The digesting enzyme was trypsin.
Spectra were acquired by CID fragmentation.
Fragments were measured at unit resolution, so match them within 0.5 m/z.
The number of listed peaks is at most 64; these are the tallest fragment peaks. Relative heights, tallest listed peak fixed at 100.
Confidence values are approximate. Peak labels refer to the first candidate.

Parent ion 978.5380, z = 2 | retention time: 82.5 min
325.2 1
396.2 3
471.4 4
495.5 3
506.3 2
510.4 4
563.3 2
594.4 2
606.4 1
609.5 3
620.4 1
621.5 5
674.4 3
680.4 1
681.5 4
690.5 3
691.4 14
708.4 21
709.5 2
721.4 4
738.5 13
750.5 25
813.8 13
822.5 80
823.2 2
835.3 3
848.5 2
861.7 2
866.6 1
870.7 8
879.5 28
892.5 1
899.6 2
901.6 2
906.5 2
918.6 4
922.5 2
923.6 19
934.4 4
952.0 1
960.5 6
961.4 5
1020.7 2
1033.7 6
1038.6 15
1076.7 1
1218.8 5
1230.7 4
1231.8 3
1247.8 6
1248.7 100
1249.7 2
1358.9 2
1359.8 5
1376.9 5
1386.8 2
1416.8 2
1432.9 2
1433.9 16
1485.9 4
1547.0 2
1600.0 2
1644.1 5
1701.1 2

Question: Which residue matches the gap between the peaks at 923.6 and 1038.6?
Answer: A gap of 115.0 fits aspartate (D), residue mass 115.0.

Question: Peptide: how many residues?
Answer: The peptide is 19 residues long.

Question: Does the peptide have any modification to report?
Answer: Yep: a heavy SILAC label on K19.

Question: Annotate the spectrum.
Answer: y4 at 471.4; a5 at 495.5; b5-NH3 at 506.3; y6 at 681.5; b7-H2O at 690.5; b7-NH3 at 691.4; b7 at 708.4; b7+i at 709.5; y7-NH3 at 721.4; y7 at 738.5; y16-H2O²⁺ at 813.8; y16²⁺ at 822.5; y17-H2O²⁺ at 870.7; y17²⁺ at 879.5; b9 at 918.6; y9 at 923.6; y10-H2O at 1020.7; b10 at 1033.7; y10 at 1038.6; b12 at 1218.8; y12-H2O at 1230.7; a13 at 1247.8; y12 at 1248.7; y12+i at 1249.7; y13-H2O at 1358.9; y13-NH3 at 1359.8; y13 at 1376.9; y14-NH3 at 1416.8; y14 at 1433.9; b15 at 1485.9

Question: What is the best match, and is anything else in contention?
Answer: VVNPLGQPIDGQGPINTTK[Label:13C(6)15N(2)], 99%

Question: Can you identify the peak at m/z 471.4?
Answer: That peak, m/z 471.4, is y4: the last 4 residues (NTTK), charge 1+.

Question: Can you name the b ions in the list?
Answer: b7, b9, b10, b12 and b15.